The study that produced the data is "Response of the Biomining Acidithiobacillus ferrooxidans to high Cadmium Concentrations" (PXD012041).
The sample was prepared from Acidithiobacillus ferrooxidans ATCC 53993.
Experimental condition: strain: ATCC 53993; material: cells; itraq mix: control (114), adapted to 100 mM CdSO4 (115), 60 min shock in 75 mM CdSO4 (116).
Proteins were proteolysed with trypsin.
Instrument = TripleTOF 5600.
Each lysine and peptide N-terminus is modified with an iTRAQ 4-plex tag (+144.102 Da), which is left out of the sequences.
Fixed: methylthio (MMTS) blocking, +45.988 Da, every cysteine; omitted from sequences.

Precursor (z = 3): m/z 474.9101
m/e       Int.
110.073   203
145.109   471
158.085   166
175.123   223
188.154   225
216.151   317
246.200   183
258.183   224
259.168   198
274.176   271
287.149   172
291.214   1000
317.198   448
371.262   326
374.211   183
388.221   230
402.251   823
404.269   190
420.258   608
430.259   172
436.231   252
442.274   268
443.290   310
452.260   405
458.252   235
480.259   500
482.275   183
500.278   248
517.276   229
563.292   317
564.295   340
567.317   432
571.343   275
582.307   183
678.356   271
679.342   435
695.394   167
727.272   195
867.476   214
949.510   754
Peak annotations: 291.214 is y1 +K, 420.258 is y2 +E, 567.317 is y3 +F, 695.394 is y4 +Q, 216.151 is b1 +A, 317.198 is b2 +T, 480.259 is b3 +Y, 402.251 is y2-H2O, 678.356 is y4-NH3, 563.292 is b4-H2O, 188.154 is a1, 452.260 is a3, 145.109 is tag ion
Putative peptide: ATYTM(+15.99)QFEK (high)
PTMs: oxidation on M5; Elemental formula: C58[13C]6H99N13[15N]2O19S; Calculated monoisotopic mass: 1421.7104 Da; Precursor error: -1.4 ppm; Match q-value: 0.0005; Protein: Elongation factor G (fusA, B5ELX6); Position in protein: 673-681; Protein's organism: Acidithiobacillus ferrooxidans; Neutral mass: 1421.708 Da; Order not shown by the fragments: T4-M5